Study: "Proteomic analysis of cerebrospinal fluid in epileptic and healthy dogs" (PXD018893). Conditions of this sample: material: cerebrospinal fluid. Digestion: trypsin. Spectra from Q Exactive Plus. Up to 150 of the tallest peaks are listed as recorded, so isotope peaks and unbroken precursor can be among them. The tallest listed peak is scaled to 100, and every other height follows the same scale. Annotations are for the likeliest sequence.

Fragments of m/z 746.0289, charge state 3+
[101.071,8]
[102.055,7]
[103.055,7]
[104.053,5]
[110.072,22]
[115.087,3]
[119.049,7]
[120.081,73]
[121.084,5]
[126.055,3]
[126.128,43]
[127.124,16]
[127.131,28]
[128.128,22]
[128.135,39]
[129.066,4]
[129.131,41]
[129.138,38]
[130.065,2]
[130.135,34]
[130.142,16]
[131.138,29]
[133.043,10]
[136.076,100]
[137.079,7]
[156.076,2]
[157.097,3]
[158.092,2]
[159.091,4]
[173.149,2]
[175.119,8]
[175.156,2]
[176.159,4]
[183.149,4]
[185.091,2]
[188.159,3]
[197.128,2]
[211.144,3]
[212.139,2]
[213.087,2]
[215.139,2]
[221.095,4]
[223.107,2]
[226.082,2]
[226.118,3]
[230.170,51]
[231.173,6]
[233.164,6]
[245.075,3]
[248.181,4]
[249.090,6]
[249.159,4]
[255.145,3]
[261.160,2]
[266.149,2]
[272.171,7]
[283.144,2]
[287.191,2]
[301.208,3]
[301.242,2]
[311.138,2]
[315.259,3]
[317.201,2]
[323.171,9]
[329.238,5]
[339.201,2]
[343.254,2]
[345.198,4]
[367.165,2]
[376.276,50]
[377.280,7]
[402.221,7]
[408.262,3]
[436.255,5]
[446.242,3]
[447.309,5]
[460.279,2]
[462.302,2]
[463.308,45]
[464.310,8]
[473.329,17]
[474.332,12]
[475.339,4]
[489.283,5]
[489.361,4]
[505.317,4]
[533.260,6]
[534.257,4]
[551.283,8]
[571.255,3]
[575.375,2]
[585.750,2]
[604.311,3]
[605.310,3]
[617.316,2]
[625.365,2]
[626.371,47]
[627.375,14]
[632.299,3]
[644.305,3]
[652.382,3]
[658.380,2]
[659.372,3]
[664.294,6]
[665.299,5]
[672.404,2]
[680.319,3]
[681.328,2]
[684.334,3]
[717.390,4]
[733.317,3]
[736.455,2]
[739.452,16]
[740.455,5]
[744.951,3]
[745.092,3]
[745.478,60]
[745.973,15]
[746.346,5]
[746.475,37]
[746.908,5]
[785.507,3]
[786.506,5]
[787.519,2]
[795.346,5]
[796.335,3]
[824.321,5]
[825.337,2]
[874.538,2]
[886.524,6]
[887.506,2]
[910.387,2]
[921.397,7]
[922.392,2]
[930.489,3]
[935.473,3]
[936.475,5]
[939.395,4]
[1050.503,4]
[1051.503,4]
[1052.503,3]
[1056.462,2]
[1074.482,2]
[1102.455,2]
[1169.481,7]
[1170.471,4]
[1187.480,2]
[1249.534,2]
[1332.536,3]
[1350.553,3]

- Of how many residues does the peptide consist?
  Peptide length = 17 residues.

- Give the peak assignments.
  376.276 is y1+ +K[TMT6plex] | 463.308 is y2+ +S | 626.371 is y3+ +Y | 739.452 is y4+ +L | 886.524 is y5+ +F | 249.090 is b2+ +M[Oxidation]T | 571.255 is b5+ +PPQ | 684.334 is b6+ +L | 1187.480 is b11+ | 1350.553 is b12+ +Y | 185.091 is b2-CH4SO+ | 1169.481 is b11-H2O+ | 1332.536 is b12-H2O+ | 221.095 is a2+ | 226.118 is internal PQ | 233.164 is internal FL-CO | 245.075 is internal DE | 261.160 is internal FL | 283.144 is internal YF-CO | 311.138 is internal YF | 323.171 is internal PPQ | 339.201 is internal PQL | 436.255 is internal PPQL | 551.283 is internal PPQLD | 101.071 is immonium Q | 102.055 is immonium E | 104.053 is immonium M | 120.081 is immonium F | 136.076 is immonium Y | 230.170 is tag ion | 126.128 is reporter ion | 127.124 is reporter ion | 127.131 is reporter ion | 128.128 is reporter ion | 128.135 is reporter ion | 129.131 is reporter ion | 129.138 is reporter ion | 130.135 is reporter ion | 130.142 is reporter ion | 131.138 is reporter ion | 121.084 is immonium F 13C | 137.079 is immonium Y 13C | 231.173 is tag ion 13C | 377.280 is y1+ 13C | 464.310 is y2+ 13C | 627.375 is y3+ 13C | 740.455 is y4+ 13C

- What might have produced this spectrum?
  {"M[Oxidation]TPPQLDEDGSYFLYSK[TMT6plex]": "85%", "MTP[Oxidation]PQLDEDGSYFLYSK[TMT6plex]": "5%", "MTPP[Oxidation]QLDEDGSYFLYSK[TMT6plex]": "5%"}
The fragments leave the site open.

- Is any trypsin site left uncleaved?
  None.

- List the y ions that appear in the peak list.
  y1, y2, y3, y4 and y5.

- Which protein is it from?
  Ig-like domain-containing protein (A0A8C0M9B5), residues 478 to 494; it is shared, with other genes numbering 16.